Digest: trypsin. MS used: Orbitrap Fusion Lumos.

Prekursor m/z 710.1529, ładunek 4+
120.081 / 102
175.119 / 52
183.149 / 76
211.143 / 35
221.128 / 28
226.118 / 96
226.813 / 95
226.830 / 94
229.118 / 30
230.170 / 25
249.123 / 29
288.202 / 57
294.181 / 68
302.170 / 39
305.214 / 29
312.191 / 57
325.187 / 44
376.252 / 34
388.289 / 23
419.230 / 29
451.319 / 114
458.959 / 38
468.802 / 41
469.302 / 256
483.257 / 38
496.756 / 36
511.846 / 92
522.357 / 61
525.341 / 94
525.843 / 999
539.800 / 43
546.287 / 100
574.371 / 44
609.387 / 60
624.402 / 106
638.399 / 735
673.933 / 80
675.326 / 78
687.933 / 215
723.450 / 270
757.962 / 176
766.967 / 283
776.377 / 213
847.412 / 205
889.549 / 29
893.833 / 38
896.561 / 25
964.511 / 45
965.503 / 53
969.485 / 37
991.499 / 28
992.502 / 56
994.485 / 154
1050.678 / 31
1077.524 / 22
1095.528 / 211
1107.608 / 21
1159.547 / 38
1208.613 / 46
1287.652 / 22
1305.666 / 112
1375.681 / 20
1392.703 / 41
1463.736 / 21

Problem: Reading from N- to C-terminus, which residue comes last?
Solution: Arginine, written R.

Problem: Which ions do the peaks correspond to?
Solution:
175.119,y1 +R
288.202,y2 +I
546.287,y4 +EE
675.326,y5 +E
776.377,y6 +T
847.412,y7 +A
994.485,y8 +F
1095.528,y9 +T
1208.613,y10 +L
1305.666,y11 +P
1392.703,y12 +S
1463.736,y13 +A
376.252,b1 +[TMTpro]-A
469.302,b3^2 +EK[TMTpro]
1050.678,b4 +L
525.843,b4^2
574.371,b5^2 +P
638.399,b6^2 +Q
687.933,b7^2 +V
723.450,b8^2 +A
766.967,b9^2 +S
1077.524,y9-H2O
1287.652,y11-H2O
1375.681,y12-NH3
757.962,b9-H2O^2
183.149,int LP-CO
211.143,int LP
221.128,int TF-CO
226.118,int PQ
249.123,int TF
294.181,int PLT-H2O
312.191,int PLT
325.187,int PQV
483.257,int PQVAS
120.081,imm F
305.214,cleaved tag

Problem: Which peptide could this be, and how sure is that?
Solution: [TMTpro]-AEK[TMTpro]LPQVASPLTFATEEEIR
Certainty: 0.99

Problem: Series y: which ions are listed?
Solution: y1, y2, y4, y5, y6, y7, y8, y9, y10, y11, y12 and y13.

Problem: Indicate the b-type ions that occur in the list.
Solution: b1, b3, b4, b5, b6, b7, b8 and b9.

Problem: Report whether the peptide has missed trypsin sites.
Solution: 1 missed: after K3.